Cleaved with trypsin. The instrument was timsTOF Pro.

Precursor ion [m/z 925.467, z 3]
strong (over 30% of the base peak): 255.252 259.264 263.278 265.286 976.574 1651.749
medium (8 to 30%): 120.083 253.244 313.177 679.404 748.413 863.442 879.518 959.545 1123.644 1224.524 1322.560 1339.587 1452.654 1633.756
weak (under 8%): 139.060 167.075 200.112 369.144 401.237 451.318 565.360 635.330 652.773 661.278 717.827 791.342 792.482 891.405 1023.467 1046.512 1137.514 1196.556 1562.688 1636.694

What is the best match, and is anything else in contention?
[+304.2071]-SENLDC[+57.0215]NSDLQAFPSLNNK[+304.2071]
Certainty: 0.99

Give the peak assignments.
{"451.318": "y1", "565.360": "y2", "635.330": "b3", "679.404": "y3", "748.413": "b4", "792.482": "y4", "863.442": "b5", "879.518": "y5", "959.545": "y6-NH3", "976.574": "y6", "1023.467": "b6", "1123.644": "y7", "1137.514": "b7", "1452.654": "b10", "1562.688": "b11-H2O", "1651.749": "b12"}